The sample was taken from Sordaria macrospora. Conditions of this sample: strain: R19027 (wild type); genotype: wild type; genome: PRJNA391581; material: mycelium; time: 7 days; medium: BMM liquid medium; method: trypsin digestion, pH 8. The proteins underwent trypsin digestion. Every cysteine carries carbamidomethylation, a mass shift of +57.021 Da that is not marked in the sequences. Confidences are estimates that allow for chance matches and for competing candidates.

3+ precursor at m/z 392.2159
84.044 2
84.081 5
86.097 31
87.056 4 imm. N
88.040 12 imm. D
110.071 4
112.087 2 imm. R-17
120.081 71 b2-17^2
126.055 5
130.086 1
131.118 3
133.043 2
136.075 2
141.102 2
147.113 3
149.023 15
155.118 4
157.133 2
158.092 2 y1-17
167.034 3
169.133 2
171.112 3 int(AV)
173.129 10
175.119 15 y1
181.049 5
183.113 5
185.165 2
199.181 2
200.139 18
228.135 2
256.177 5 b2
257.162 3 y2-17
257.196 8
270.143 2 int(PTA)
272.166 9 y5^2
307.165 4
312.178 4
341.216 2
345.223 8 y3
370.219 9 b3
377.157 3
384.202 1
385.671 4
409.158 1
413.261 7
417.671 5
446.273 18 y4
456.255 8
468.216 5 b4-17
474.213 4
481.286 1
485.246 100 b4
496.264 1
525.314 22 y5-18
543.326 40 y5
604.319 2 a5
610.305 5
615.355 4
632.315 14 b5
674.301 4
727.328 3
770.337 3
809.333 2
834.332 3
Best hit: RVNDFPTAVR, 99%
Calculated mass: 1173.6255 Da | Error: +0.4 ppm | Backbone bonds with an ion: 7 of 9 | Taxon: Sordaria macrospora | Measured neutral mass: 1173.626 Da